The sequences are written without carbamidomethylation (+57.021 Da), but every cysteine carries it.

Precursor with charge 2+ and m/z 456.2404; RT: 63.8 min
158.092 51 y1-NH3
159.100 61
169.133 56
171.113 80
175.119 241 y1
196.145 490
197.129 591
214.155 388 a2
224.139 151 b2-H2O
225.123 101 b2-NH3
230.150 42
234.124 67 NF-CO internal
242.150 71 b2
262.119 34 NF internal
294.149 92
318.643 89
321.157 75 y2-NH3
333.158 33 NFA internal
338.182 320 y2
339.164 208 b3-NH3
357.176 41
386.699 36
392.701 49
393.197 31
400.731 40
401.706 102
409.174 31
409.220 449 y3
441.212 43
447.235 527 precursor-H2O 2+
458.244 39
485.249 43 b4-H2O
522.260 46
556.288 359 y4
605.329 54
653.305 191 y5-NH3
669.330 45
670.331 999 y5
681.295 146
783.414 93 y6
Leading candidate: QINFAYR (0.99)
Mods: none
Molecular formula: C42H62N12O11
Monoisotopic mass: 910.4661 Da
Mass error: +0.2 ppm
Taxon: Aquifex aeolicus
Observed mass: 910.466 Da
Residues whose order the peaks leave open: none

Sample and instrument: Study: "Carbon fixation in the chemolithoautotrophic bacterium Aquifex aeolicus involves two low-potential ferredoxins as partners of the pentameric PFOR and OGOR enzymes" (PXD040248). The specimen is from Aquifex aeolicus. Cells lysed, total soluble and membrane proteins solubilised in 5% SDS, trypsin digested on S-Trap micro columns; nano-LC C18 (EASY-spray) on Q Exactive Plus, top-10 data-dependent acquisition, Proteome Discoverer/Sequest search. Sample conditions: strain: VF5; material: cells; medium: SME mineral medium with H2/CO2 and thiosulfate; time: late exponential phase; extract: soluble fraction. The peptides come from proteins digested with trypsin. The spectra were recorded with HCD fragmentation.